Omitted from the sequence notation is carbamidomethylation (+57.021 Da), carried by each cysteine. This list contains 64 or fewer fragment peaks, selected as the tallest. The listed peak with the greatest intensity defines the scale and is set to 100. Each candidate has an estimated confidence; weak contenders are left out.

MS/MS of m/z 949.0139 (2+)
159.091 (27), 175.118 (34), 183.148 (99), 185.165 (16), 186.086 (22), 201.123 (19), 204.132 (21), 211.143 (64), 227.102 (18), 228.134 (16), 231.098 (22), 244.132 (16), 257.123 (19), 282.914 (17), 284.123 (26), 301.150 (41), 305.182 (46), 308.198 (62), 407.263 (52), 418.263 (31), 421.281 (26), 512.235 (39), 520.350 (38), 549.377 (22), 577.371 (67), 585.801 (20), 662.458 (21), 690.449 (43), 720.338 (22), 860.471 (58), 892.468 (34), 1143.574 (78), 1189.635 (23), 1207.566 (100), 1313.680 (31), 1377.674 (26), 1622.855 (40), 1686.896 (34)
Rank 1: LPPLVGLPDALDM(ox)MLTGK (more likely than not); else LPPLVGLPDALDMM(ox)LTGK (less likely)
Positional isomers that this scan does not fully resolve.
Precursor neutral mass: 1896.013 Da
Marked peaks (best match): y2+ 204.13, y3+ 305.18, y4+ 418.26, y11+ 1207.57, y13+ 1377.67, y16+ 1686.90, y17++ 892.47, b2+ 211.14, b3+ 308.20, b4+ 421.28, b5+ 520.35, b6+ 577.37, b7+ 690.45, y11-CH4SO+ 1143.57, y13-CH4SO+ 1313.68, y17-CH4SO++ 860.47, a2+ 183.15, a6+ 549.38, a7+ 662.46, int. PDA 284.12, int. PPLV 407.26, int. PDALD 512.24

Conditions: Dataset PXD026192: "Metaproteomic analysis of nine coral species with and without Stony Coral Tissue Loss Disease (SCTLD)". Sample details: organism: Dichocoenia stokesii; material: coral nubbin (tissue with skeleton). Protease for the digest: trypsin. Tandem mass spectra were obtained on Orbitrap Fusion Lumos.